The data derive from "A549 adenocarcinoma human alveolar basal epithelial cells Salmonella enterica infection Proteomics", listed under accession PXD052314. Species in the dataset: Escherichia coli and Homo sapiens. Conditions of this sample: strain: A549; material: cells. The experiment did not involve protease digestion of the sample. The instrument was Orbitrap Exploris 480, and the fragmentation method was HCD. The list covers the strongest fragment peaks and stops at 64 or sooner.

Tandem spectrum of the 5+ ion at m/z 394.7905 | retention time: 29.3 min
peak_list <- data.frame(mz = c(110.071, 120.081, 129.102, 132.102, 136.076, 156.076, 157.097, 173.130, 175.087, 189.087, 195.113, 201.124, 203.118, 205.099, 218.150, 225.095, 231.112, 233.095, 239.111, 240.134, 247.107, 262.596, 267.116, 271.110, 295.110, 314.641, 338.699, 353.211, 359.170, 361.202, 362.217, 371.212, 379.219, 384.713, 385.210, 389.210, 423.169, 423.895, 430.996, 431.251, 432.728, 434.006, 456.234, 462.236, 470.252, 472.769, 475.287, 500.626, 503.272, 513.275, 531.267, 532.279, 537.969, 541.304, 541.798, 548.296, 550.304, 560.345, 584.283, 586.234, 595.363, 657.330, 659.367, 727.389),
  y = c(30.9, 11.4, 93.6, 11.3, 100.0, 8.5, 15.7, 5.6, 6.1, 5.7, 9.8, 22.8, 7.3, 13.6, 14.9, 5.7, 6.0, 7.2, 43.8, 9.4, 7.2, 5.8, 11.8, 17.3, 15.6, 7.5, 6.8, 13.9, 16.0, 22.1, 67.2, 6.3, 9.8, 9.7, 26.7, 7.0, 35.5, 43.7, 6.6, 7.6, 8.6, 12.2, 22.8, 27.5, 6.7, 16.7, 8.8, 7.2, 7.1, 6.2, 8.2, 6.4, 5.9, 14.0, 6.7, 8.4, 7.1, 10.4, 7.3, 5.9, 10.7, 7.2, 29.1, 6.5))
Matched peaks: y2+ +KA (218.150), y5+ +GTV (475.287), y9++ (472.769), y10++ +H (541.304), y10+++ (361.202), y12+++ +ST (423.895), y13+++ +D (462.236), b2+ +M(+15.99)F (295.110), b3+ +Q (423.169), b4+ +Y (586.234), y2-NH3+ (201.124), b2-CH4SO+ (231.112), b3-CH4SO+ (359.170), a2+ (267.116), internal HGKF (470.252), imm H (110.071), imm F (120.081), imm Y (136.076)
Candidate sequences:
- M(+15.99)FQYDSTHGKFHGTVKA	confident
Monoisotopic mass: 1968.9152 Da
Bond coverage: 8 of 16
Protein: Glyceraldehyde-3-phosphate dehydrogenase (GAPDH, P04406)
Taxon: Homo sapiens
Precursor neutral mass: 1968.916 Da